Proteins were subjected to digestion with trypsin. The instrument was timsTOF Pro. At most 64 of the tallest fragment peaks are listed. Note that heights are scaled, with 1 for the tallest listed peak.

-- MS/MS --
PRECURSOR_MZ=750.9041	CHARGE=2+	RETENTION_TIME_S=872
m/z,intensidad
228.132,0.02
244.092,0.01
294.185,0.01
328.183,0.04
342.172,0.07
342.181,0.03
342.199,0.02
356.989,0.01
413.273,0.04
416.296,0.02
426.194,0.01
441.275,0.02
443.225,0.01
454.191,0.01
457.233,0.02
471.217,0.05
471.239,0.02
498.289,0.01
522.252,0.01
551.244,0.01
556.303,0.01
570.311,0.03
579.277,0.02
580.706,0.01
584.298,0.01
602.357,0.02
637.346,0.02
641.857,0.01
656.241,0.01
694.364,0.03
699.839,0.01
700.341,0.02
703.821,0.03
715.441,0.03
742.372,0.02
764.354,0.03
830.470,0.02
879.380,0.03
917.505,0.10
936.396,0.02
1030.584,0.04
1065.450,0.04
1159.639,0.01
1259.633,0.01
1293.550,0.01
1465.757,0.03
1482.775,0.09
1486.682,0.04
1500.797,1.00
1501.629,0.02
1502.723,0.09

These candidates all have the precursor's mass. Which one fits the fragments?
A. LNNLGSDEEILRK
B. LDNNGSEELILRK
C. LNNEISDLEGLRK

C. Matched b and y ions by option: 6 for A, 2 for B and 13 for C.

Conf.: secure, 99%
Fragment assignments: 416.296 y3 +LRK; 602.357 y5 +EG; 715.441 y6 +L; 830.470 y7 +D; 917.505 y8 +S; 1030.584 y9 +I; 1159.639 y10 +E; 637.346 y11^2+ +N; 694.364 y12^2+ +N; 228.132 b2 +LN; 342.181 b3 +N; 471.217 b4 +E; 584.298 b5 +I; 454.191 b4-NH3; 443.225 a4; 556.303 a5; 1500.797 p